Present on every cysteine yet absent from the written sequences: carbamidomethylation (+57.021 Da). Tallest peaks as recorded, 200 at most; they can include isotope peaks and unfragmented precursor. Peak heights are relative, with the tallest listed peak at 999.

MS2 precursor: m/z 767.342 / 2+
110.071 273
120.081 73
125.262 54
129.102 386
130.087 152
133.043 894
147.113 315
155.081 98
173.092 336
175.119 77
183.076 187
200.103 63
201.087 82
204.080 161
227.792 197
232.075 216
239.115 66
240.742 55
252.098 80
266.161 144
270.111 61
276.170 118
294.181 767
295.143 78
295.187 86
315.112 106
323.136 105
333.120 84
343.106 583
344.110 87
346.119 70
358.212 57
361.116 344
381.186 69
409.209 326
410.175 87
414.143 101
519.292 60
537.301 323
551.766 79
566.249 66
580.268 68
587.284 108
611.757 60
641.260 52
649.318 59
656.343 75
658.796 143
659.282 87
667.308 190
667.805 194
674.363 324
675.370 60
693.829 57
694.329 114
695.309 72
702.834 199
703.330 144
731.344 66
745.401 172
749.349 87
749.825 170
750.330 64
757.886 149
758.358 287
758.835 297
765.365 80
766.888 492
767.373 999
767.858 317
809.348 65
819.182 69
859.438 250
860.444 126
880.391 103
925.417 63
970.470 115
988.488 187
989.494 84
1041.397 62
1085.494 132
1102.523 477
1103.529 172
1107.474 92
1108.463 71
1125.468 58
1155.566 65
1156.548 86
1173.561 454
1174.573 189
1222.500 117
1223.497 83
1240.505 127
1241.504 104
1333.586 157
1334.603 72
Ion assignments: y1 (147.113), y2 (294.181), y3 (409.209), y4 (537.301), y5 (674.363), y6 (745.401), y7 (859.438), y8 (988.488), y9 (1102.523), y9^2 (551.766), y10 (1173.561), y10^2 (587.284), y11 (1333.586), y11^2 (667.308), b2 (201.087), b3 (361.116), b10 (1125.468), b11 (1240.505), y1-18 (129.102), y1-17 (130.087), y2-18 (276.170), y4-18 (519.292), y5-18 (656.343), y8-18 (970.470), y9-17 (1085.494), y10-18 (1155.566), y10-17 (1156.548), y11-17^2 (658.796), b2-18 (183.076), b3-18 (343.106), b4-18 (414.143), b10-18 (1107.474), b10-17 (1108.463), b11-18 (1222.500), b11-18^2 (611.757), a2 (173.092), a3 (333.120), prec-17^2 (758.835), internal-AC-28 (204.080), internal-AC (232.075), internal-HK (266.161), internal-CAN (346.119), internal-HKD (381.186), imm. H (110.071), imm. F (120.081), imm. C(cam) (133.043), y2 13C (295.187), b3-18 13C (344.110), y11^2 13C (667.805), y5 13C (675.370), y7 13C (860.444), y8 13C (989.494), y9 13C (1103.529), y10 13C (1174.573), b11-18 13C (1223.497), b11 13C (1241.504)
Best hit: EACANENAHKDFK (secure, 99%)
Formula: C63H96N20O23S; Monoisotopic mass: 1532.6678 Da; Explained intensity: 68%; Backbone bonds with an ion: 11 of 12; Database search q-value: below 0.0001; Species: Mus musculus; Precursor neutral mass: 1532.669 Da

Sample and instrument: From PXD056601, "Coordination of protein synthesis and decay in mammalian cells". Organism of origin: Mus musculus. Digestion: trypsin. Spectra were recorded on Orbitrap Exploris 480 using HCD fragmentation.